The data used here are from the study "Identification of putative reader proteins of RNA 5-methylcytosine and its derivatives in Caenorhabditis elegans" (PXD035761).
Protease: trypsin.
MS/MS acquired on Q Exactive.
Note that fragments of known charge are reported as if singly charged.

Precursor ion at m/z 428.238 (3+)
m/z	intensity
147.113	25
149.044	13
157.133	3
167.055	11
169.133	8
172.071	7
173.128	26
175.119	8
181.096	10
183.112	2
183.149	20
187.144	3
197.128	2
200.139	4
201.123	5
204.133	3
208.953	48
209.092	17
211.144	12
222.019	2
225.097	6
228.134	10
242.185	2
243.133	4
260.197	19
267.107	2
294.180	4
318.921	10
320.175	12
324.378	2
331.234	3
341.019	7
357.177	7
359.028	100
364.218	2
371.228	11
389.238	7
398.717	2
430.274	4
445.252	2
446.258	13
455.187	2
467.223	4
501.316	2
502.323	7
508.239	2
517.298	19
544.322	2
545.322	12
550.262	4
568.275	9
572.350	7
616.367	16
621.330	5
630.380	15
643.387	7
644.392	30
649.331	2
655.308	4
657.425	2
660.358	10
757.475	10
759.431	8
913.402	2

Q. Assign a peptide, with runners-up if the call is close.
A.
1) LSHETVNIELK | 0.99

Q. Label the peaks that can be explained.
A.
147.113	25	y1
149.044	13	?
157.133	3	?
167.055	11	?
169.133	8	?
172.071	7	?
173.128	26	a2
175.119	8	?
181.096	10	?
183.112	2	b2-H2O
183.149	20	?
187.144	3	?
197.128	2	?
200.139	4	?
201.123	5	b2
204.133	3	?
208.953	48	?
209.092	17	?
211.144	12	?
222.019	2	?
225.097	6	?
228.134	10	?
242.185	2	y2-H2O
243.133	4	?
260.197	19	y2
267.107	2	?
294.180	4	?
318.921	10	?
320.175	12	b3-H2O
324.378	2	?
331.234	3	?
341.019	7	?
357.177	7	int(NIE)
359.028	100	?
364.218	2	?
371.228	11	y3-H2O
389.238	7	y3
398.717	2	?
430.274	4	?
445.252	2	?
446.258	13	?
455.187	2	int(SHET)
467.223	4	b4
501.316	2	?
502.323	7	y4
508.239	2	?
517.298	19	?
544.322	2	?
545.322	12	?
550.262	4	b5-H2O
568.275	9	b5
572.350	7	?
616.367	16	y5
621.330	5	?
630.380	15	?
643.387	7	?
644.392	30	?
649.331	2	b6-H2O
655.308	4	?
657.425	2	?
660.358	10	?
757.475	10	?
759.431	8	?
913.402	2	?

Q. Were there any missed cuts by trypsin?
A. None present.